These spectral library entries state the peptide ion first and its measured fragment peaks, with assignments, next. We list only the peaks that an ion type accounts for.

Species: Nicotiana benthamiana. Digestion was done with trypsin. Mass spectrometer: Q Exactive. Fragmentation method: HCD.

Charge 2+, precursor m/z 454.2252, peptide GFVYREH
<pre>
(156.077, 21%) y1
(177.102, 95%) a2
(205.097, 31%) b2
(267.108, 5%) y2-H2O
(285.119, 4%) y2
(302.646, 6%) y4^2+
(304.163, 10%) b3
(320.172, 5%) YR internal
(352.180, 20%) y5^2+
(419.241, 4%) VYR internal
(425.713, 6%) y6^2+
(441.221, 14%) y3
(467.226, 23%) b4
(548.286, 6%) VYRE internal
(587.257, 8%) y4-NH3
(604.284, 100%) y4
(623.328, 7%) b5
(686.326, 8%) y5-NH3
(703.353, 93%) y5
(724.380, 7%) a6
(752.373, 5%) b6
</pre>
Match probability: 99%

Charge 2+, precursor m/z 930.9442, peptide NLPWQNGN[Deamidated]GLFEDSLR
<pre>
(175.118, 31%) y1
(200.139, 54%) a2
(228.134, 36%) b2
(256.144, 42%) PW-CO internal
(284.139, 65%) PW internal
(325.186, 19%) b3
(375.235, 40%) y3
(412.197, 45%) PWQ internal
(490.264, 16%) y4
(526.241, 16%) PWQN internal
(766.369, 24%) y6
(808.869, 25%) y14-NH3^2+
(817.384, 100%) y14^2+
(879.454, 16%) y7
(936.477, 80%) y8
(1051.496, 26%) y9
(1108.524, 57%) y10
(1222.568, 85%) y11
(1333.606, 31%) y12-NH3
(1350.632, 51%) y12
(1536.704, 21%) y13
</pre>
Match probability: 99%

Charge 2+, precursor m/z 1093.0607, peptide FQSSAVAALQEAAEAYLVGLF
<pre>
(166.086, 69%) y1
(276.134, 80%) b2
(363.167, 36%) b3
(602.301, 53%) b6-H2O
(620.304, 71%) b6
(691.344, 44%) b7
(762.370, 100%) b8
(857.450, 43%) b9-H2O
(875.456, 70%) b9
(1132.552, 48%) b11
(1203.585, 70%) b12
(1474.728, 51%) b15
</pre>
Match probability: 99%